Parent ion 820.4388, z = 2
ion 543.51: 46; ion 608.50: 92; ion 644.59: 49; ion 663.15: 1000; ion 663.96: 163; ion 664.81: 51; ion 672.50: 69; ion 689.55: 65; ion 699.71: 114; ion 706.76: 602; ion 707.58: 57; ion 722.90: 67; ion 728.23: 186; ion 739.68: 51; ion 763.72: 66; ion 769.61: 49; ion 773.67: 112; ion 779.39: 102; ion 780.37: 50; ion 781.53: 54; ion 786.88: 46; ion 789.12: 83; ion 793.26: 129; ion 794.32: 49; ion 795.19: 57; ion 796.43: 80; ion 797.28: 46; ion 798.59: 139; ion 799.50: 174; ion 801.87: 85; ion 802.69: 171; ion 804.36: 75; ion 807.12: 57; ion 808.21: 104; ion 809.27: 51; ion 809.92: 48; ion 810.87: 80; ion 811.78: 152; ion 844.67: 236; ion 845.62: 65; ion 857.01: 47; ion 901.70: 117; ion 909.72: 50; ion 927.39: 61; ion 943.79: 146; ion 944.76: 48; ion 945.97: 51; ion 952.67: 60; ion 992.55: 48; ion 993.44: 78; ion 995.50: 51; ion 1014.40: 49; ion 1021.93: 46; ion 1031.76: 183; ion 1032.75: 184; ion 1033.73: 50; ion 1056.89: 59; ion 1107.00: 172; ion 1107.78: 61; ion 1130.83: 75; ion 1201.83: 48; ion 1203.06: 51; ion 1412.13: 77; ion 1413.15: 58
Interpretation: NAGPEDLVATEALLAR (very likely)
Mods: none
Precursor error: +3.3 ppm
Share of listed intensity explained: 23%
Measured neutral mass: 1638.863 Da
Fragment ions: 543.51: y5 | 672.50: y6 | 773.67: y7 | 844.67: y8 | 943.79: y9 | 1056.89: y10 | 699.71: y13 2+ | 728.23: y14 2+ | 763.72: y15 2+ | 796.43: b8 | 779.39: b8-NH3 | 811.78: prec-H2O 2+ | 780.37: b8-NH3 M+1 | 797.28: b8 M+1 | 845.62: y8 M+1 | 944.76: y9 M+1

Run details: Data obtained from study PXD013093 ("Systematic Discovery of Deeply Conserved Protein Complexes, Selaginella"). Organism: Selaginella moellendorffii. The sample: run type: fraction series; material: green tissue; extract: native protein extract, size exclusion chromatography; fraction: SEC fraction 05. The digesting enzyme was trypsin. Mass spectrometer: Orbitrap Fusion Lumos. Fragment tolerance: 0.5 m/z.